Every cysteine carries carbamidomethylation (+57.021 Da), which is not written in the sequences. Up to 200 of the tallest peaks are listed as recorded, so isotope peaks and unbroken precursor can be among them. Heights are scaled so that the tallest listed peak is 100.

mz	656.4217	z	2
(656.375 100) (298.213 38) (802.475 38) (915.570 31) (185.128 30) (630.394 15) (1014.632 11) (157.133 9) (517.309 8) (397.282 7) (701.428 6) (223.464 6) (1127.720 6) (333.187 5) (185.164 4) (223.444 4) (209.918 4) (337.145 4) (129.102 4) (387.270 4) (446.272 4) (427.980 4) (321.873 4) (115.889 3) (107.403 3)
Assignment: ALLVLTALAITGR
Reliability: confident
Alternative assignments: none
Mods: none
Formula: C60H110N16O16
Calculated mass: 1310.8286 Da
Mass error: +0.2 ppm
Matched intensity: 59%
Cleavages seen: 9 of 12
Source protein: Aspartate carbamoyltransferase regulatory chain (pyrI, A0A060HMZ9)
Species: Nitrososphaera viennensis
Observed mass: 1310.829 Da
Order taken from the database: A1-L2, T11-R13
Fragment assignments: 157.13 a2, 185.13 b2, 298.21 b3, 333.19 y3, 397.28 b4, 446.27 y4, 517.31 y5, 630.39 y6, 701.43 y7, 802.48 y8, 915.57 y9, 1014.63 y10, 1127.72 y11

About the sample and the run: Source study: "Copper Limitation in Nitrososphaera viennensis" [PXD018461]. The sample under study is from Nitrososphaera viennensis EN76. Experimental condition: strain: EN76; material: cells; treatment: copper limitation (TETA chelator); time: 13 days; extract: TRIzol protein extract. The peptides come from proteins digested with trypsin. Instrument of acquisition: Q Exactive Plus. Fragments with a clear isotope pattern were recalculated as singly charged ions.